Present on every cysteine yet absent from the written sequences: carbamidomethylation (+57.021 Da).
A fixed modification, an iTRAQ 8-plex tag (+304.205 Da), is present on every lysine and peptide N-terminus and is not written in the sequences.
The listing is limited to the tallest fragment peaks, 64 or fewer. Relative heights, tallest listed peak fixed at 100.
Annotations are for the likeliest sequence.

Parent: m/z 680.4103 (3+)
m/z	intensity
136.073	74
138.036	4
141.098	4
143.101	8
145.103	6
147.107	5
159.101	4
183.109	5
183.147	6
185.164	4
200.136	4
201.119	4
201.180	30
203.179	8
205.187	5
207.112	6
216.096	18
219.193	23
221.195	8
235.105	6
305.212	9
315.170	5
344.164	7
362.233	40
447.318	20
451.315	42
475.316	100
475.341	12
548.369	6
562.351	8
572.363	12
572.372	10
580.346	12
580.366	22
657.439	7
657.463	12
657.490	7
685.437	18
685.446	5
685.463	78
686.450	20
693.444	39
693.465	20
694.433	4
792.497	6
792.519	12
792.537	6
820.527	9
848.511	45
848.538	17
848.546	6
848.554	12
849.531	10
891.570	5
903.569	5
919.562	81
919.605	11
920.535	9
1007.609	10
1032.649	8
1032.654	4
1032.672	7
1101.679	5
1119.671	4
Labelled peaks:
451.315  y1+ +K
580.366  y2+ +E
693.444  y3+ +L
792.519  y4+ +V
1007.609  y6+ +SQ
362.233  b1+ +G
475.316  b2+ +L
572.372  b3+ +P
685.463  b4+ +I
848.511  b5+ +Y
919.562  b6+ +A
1032.649  b7+ +I
1119.671  b8+ +S
562.351  y2-H2O+
1101.679  b8-H2O+
447.318  a2+
657.463  a4+
820.527  a5+
315.170  int SQV
136.073  imm(Y)
305.212  tag ion
First choice: GLPIYAISQVLEK
Conf.: 0.99
Mods: only the fixed ones; Calculated mass: 2038.2288 Da; Error: -9.7 ppm; Backbone bonds with an ion: 12 of 12; Precursor neutral mass: 2038.209 Da

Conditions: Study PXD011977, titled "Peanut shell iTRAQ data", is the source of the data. Sample: Arachis hypogaea. Sample conditions: run type: fraction series; material: shell; extract: high-pH reversed-phase peptide fraction; itraq channels: mixed treatment conditions. Proteins were subjected to digestion with trypsin. Analysis was carried out on TripleTOF 5600.